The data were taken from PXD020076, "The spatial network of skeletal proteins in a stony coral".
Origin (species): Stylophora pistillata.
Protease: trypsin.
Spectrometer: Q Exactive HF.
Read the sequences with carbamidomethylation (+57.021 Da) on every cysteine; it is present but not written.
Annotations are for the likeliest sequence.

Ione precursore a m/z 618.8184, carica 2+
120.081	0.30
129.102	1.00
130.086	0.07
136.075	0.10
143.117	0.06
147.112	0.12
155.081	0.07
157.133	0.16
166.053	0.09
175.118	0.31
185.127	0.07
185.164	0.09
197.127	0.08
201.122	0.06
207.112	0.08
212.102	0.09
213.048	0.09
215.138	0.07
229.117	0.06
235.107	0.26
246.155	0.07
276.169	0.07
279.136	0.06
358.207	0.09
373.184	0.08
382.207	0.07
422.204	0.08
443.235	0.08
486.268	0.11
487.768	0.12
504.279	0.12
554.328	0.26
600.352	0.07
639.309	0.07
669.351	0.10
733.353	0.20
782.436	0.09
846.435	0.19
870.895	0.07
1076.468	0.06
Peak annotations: 147.112 y1+ +K, 422.204 y3+ +M[+15.9949]Q, 733.353 y6+ +DPV, 846.435 y7+ +L, 487.768 y8++ +K, 504.279 b4+, 129.102 y1-H2O+, 130.086 y1-NH3+, 358.207 y3-CH4SO+, 554.328 y5-CH4SO+, 669.351 y6-CH4SO+, 782.436 y7-CH4SO+, 373.184 b3-H2O+, 486.268 b4-H2O+, 235.107 a2+, 120.081 imm F
Suggested sequence: DFKLDPVM[+15.9949]QK - 0.99
Mods: oxidation on M8
Elemental formula: C55H89N13O17S
Monoisotopic mass: 1235.6220 Da
Mass error: +0.2 ppm
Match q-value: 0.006
Protein: Golgi apparatus protein 1 (GLG1, A0A2B4RWU0)
Organism: Stylophora pistillata
Neutral mass: 1235.622 Da
Order not shown by the fragments: D1-F2, D5-V7, M8-Q9